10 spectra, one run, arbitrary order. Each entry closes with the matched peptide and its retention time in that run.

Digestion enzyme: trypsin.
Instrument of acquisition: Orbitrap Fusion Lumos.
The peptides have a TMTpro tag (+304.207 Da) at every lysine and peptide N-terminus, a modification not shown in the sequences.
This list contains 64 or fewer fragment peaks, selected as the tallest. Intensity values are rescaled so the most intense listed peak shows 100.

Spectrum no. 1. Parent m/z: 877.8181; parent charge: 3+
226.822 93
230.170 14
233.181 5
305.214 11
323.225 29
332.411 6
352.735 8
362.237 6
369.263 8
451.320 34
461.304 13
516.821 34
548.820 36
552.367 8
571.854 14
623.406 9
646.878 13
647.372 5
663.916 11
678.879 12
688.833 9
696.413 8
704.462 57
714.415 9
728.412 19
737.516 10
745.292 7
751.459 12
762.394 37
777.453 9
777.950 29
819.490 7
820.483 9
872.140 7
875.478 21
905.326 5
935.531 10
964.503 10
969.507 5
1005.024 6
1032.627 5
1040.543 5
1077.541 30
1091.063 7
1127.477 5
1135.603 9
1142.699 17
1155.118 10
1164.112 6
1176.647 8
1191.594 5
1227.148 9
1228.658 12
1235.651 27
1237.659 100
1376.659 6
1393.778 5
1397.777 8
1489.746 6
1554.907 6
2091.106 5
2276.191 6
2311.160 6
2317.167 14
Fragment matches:
451.320,y1
704.462,y4
352.735,y4^2
819.490,y5
1176.647,y8
737.516,b1
369.263,b1^2
548.820,b4^2
678.879,b6^2
728.412,b7^2
777.950,b8^2
964.503,b11^2
872.140,parent-NH3^3
305.214,intact tag
Proposed sequence: KPM[Oxidation]DPYVVEEDPGVK
Probability correct: 99%
Retention time: 59.0 min

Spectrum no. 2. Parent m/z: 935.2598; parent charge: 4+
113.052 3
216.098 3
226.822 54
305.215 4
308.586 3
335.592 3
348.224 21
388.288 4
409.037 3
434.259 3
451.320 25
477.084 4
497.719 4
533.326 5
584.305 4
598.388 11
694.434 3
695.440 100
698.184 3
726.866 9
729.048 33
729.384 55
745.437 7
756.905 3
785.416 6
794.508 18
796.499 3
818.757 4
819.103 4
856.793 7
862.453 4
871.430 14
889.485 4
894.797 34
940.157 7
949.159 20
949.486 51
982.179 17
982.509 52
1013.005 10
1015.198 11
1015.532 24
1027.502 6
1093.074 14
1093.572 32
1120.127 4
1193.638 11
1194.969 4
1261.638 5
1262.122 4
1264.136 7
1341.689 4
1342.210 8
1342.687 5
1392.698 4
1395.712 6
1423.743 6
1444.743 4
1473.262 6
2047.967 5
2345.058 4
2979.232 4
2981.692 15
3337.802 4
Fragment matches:
451.320,y1
598.388,y2
695.440,y3
348.224,y3^2
794.508,y4
434.259,b1
533.326,b2
889.485,b5
726.866,b9^2
1093.074,b13^2
729.048,b13^3
818.757,b16^3
1341.689,b18^2
894.797,b18^3
949.159,b19^3
982.179,b20^3
1015.198,b21^3
305.215,intact tag
729.384,b13^3 13C
949.486,b19^3 13C
982.509,b20^3 13C
1015.532,b21^3 13C
1093.572,b13^2 13C
Proposed sequence: EVVEQEYRDQGKDPATLDYVVPFK
Probability correct: 99%
Retention time: 77.9 min

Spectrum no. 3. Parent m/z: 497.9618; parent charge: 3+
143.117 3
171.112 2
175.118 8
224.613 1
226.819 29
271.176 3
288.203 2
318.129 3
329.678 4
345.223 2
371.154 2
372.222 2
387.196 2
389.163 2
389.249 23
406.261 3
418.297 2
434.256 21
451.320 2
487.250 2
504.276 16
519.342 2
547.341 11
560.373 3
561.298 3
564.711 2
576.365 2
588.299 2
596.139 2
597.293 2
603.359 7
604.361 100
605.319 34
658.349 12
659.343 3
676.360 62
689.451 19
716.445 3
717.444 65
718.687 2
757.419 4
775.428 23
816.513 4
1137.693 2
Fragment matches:
175.118,y1
288.203,y2
389.249,y3
504.276,y4
605.319,y5
676.360,y6
775.428,y7
434.256,b1
547.341,b2
604.361,b3
717.444,b4
816.513,b5
271.176,y2-NH3
372.222,y3-NH3
487.250,y4-NH3
588.299,y5-NH3
658.349,y6-H2O
329.678,y6-H2O^2
757.419,y7-H2O
406.261,a1
519.342,a2
576.365,a3
689.451,a4
143.117,int(LG-CO)
171.112,int(LG)
318.129,int(TDT)
389.163,int(ATDT)
Proposed sequence: ELGLVATDTLR
Probability correct: 99%
Retention time: 71.0 min

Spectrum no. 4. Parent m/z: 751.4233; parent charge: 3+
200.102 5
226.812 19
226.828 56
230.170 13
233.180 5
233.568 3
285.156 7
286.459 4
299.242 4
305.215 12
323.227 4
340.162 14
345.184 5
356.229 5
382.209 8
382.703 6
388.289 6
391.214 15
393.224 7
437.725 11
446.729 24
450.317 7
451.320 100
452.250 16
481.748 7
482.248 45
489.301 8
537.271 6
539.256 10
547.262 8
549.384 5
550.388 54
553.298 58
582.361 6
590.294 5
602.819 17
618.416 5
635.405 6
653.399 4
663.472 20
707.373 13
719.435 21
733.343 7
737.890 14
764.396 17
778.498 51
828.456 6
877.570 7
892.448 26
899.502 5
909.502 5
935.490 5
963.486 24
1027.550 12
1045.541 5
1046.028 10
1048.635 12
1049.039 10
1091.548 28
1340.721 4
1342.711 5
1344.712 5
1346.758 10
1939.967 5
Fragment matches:
451.320,y1
550.388,y2
663.472,y3
778.498,y4
877.570,y5
1048.635,y7
452.250,b1
553.298,b2
707.373,b4
764.396,b5
892.448,b6
963.486,b7
1091.548,b8
489.301,b2-CH4SO
828.456,b6-CH4SO
1027.550,b8-CH4SO
935.490,a7
200.102,int(QA)
285.156,int(IGN)
340.162,int(PGGQ)
539.256,int(PGGQAQ)
305.215,intact tag
Proposed sequence: M[Oxidation]TPGGQAQIGNVDLVK
Probability correct: 99%
Retention time: 65.1 min

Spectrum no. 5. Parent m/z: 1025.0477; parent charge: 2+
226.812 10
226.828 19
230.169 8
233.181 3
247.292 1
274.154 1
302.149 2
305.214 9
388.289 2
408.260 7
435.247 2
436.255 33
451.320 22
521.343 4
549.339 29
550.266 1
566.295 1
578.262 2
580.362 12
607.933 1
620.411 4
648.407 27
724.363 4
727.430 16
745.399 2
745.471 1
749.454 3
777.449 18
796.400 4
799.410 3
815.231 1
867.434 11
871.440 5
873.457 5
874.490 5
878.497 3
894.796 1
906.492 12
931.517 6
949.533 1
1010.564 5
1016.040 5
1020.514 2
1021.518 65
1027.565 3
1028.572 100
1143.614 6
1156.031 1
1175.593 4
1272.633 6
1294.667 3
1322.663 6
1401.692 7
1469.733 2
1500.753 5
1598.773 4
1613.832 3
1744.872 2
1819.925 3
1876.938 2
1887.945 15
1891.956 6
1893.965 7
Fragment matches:
451.320,y1
580.362,y2
727.430,y3
931.517,y5
1028.572,y6
1272.633,y8
1401.692,y9
1500.753,y10
1613.832,y11
436.255,b1
549.339,b2
648.407,b3
777.449,b4
906.492,b5
1021.518,b6
1175.593,b8
1322.663,b9
1469.733,b10
1598.773,b11
1010.564,y6-H2O
408.260,a1
521.343,a2
620.411,a3
749.454,a4
878.497,a5
1294.667,a9
1016.040,parent-H2O^2
302.149,int(PGF)
578.262,int(PGFFE)
305.214,intact tag
Proposed sequence: MLVEEDPGFFEK
Probability correct: 99%
Retention time: 83.2 min

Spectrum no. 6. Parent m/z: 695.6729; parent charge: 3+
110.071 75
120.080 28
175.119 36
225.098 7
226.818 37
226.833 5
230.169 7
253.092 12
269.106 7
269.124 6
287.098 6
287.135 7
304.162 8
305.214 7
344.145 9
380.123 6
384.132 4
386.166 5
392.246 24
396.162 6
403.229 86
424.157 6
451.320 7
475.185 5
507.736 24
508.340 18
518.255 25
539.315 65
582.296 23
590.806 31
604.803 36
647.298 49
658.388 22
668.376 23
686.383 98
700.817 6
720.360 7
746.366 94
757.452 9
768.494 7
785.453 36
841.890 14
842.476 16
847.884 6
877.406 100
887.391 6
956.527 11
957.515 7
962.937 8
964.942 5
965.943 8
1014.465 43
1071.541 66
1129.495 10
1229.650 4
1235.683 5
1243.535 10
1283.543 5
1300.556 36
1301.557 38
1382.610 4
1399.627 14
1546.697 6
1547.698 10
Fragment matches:
175.119,y1
304.162,y2
403.229,y3
518.255,y4
647.298,y5
746.366,y6
877.406,y7
1014.465,y8
507.736,y8^2
1129.495,y9
1243.535,y10
1300.556,y11
1399.627,y12
1546.697,y13
392.246,b1
539.315,b2
686.383,b3
785.453,b4
842.476,b5
1071.541,b7
604.803,b8^2
841.890,b12^2
287.135,y2-NH3
1382.610,y12-NH3
668.376,b3-H2O
658.388,a3
757.452,a4
225.098,int(DH-CO)
253.092,int(DH)
269.106,int(HM)
287.098,int(GND)
344.145,int(VED)
384.132,int(DHM)
386.166,int(VGND)
424.157,int(GNDH)
475.185,int(MVED)
110.071,Imm-H
120.080,Imm-F
305.214,intact tag
1301.557,y11 13C
1547.698,y13 13C
Proposed sequence: SFFVGNDHMVEDVER
Probability correct: 99%
Retention time: 66.8 min

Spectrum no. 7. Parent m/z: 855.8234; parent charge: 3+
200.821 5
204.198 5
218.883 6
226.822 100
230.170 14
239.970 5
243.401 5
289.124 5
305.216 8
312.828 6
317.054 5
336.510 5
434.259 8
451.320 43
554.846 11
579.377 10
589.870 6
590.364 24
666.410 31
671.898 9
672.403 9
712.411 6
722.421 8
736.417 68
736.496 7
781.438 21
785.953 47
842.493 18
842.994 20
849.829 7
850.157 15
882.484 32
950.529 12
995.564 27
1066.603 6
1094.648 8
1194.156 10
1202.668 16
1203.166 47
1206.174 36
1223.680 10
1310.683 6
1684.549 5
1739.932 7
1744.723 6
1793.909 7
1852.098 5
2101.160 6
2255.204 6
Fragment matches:
451.320,y1
579.377,y2
666.410,y3
781.438,y4
882.484,y5
995.564,y6
1223.680,y8
1066.603,y13^2
434.259,b1
554.846,b4^2
590.364,b5^2
671.898,b6^2
736.417,b7^2
785.953,b8^2
842.493,b9^2
950.529,b11^2
849.829,parent-H2O^3
850.157,parent-NH3^3
305.216,intact tag
672.403,b6^2 13C
842.994,b9^2 13C
Proposed sequence: EIKEAYEVLTDSQK
Probability correct: 99%
Retention time: 79.8 min

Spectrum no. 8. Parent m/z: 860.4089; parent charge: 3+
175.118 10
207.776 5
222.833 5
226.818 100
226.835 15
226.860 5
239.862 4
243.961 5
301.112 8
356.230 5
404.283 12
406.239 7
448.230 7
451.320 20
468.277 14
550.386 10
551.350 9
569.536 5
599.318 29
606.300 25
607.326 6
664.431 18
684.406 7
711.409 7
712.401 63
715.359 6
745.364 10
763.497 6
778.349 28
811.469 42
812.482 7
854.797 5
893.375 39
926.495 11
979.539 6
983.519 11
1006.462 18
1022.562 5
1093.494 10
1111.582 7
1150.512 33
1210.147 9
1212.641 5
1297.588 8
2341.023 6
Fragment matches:
175.118,y1
448.230,y4
606.300,y6
778.349,y8
893.375,y9
1006.462,y10
1093.494,y11
1150.512,y12
1297.588,y13
468.277,b1
599.318,b2
712.401,b3
811.469,b4
926.495,b5
983.519,b6
1111.582,b7
684.406,a3
301.112,int(DGQ)
Proposed sequence: YMLVDGQGNFGSIDGDSAAAMR
Probability correct: 99%
Retention time: 76.6 min

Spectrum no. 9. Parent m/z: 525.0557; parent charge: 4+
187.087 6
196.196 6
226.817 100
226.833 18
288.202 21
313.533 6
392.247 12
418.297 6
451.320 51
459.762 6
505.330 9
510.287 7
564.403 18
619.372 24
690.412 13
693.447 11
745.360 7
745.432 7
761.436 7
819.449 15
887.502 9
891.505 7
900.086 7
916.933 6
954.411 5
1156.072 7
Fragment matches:
451.320,y1
564.403,y2
693.447,y3
392.247,b1
505.330,b2
619.372,b3
690.412,b4
819.449,b5
Proposed sequence: SINAEVTNSAIELK
Probability correct: 99%
Retention time: 70.6 min

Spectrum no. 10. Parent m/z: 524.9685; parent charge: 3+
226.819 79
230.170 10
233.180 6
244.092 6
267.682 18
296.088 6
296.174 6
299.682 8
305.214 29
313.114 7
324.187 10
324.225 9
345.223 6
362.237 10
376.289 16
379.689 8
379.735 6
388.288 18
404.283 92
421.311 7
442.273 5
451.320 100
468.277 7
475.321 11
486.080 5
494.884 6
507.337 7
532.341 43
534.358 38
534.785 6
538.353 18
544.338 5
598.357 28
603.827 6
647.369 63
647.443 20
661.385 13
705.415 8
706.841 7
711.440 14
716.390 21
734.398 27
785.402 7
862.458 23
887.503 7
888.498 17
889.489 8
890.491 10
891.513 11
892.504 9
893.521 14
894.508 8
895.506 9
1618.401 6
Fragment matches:
451.320,y1
598.357,y2
299.682,y2^2
711.440,y3
404.283,b1
532.341,b2
647.369,b3
734.398,b4
862.458,b5
534.358,y2-CH4SO
267.682,y2-CH4SO^2
647.443,y3-CH4SO
716.390,b4-H2O
376.289,a1
244.092,int(QD)
305.214,intact tag
Proposed sequence: VQDSQLM[Oxidation]K
Probability correct: 99%
Retention time: 47.7 min